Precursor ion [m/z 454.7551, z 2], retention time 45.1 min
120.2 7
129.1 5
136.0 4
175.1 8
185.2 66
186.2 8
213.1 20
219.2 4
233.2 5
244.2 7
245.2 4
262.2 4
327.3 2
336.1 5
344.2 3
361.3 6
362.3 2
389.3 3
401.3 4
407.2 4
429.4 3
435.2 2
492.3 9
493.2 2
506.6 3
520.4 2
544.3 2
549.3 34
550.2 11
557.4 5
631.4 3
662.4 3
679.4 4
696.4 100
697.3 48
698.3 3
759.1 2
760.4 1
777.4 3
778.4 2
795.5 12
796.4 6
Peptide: LVFGMVSR - confident, 99%
Modifications: none
Theoretical neutral mass: 907.4950 Da
Precursor error: +0.8 ppm
Matched intensity: 82%
Backbone bonds with an ion: 7 of 7
Protein: Protein Shroom4 (Shroom4, Q1W617)
Location: 1416-1423
Fragment ions: y6 at 696.4; a2 at 185.2; y6 isotope at 697.3; y5 at 549.3; b2 at 213.1; y7 at 795.5; y5 isotope at 550.2; y4 at 492.3; y1 at 175.1; imm F at 120.2; y2-H2O at 244.2; y7 isotope at 796.4; y3 at 361.3; y6-NH3 at 679.4; y2 at 262.2; y7-H2O at 777.4; y3-NH3 at 344.2; y4 isotope at 493.2; y3 isotope at 362.3

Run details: Taxon: Mus musculus. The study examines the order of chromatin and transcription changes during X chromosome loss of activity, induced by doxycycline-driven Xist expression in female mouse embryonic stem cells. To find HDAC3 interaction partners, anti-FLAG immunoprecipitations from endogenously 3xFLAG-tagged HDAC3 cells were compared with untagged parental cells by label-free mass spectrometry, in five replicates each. Experimental condition: strain: TX1072 female embryonic stem cell line or derived clone; material: embryonic stem cell nuclear extract; extract: anti-FLAG immunoprecipitation, on-bead digest. Cleaved with trypsin. Setup: Orbitrap Fusion, HCD. The fragment scans are low resolution (about ±0.5 m/z).